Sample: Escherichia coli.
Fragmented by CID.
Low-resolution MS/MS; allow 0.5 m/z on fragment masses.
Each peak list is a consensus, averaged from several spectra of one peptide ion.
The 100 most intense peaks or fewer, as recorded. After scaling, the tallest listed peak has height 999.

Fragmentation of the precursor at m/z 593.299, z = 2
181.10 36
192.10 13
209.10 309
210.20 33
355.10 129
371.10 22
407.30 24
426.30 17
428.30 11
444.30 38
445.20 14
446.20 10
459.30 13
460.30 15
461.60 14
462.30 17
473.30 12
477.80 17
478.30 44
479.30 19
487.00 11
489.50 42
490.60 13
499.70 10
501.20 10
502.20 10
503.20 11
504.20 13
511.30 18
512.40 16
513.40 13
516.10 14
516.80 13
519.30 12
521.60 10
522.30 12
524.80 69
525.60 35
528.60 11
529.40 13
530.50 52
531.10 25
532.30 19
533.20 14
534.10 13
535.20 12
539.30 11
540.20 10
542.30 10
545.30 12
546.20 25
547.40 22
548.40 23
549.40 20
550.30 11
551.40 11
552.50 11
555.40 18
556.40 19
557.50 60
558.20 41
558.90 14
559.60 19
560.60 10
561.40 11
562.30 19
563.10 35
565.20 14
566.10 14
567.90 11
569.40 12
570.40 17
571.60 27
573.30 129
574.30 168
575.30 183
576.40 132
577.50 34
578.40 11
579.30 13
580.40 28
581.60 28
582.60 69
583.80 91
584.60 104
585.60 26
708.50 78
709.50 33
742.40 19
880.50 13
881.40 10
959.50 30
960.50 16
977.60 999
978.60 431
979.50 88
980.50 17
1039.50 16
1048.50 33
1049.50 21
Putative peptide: HAPGDYTPTVK - confident, 99%
Modifications: none; Molecular formula: C53H80N14O17; Share of listed intensity explained: 53%; Protein match: UPF0250 protein YbeD (ybeD, P0A8J4); Taxon: Escherichia coli; Residues whose order the peaks leave open: P3-D5, Y6-T7, P8-K11
Explained peaks:
977.60  y9
978.60  y9+i
209.10  b2
355.10  y6^2
584.60  p-H2O^2
708.50  y6
524.80  y10^2
478.30  b5
489.50  y9^2
444.30  y4
181.10  a2
1048.50  y10
709.50  y6+i
959.50  y9-H2O
1049.50  y10+i
479.30  b5+i
960.50  y9-H2O+i
445.20  y4+i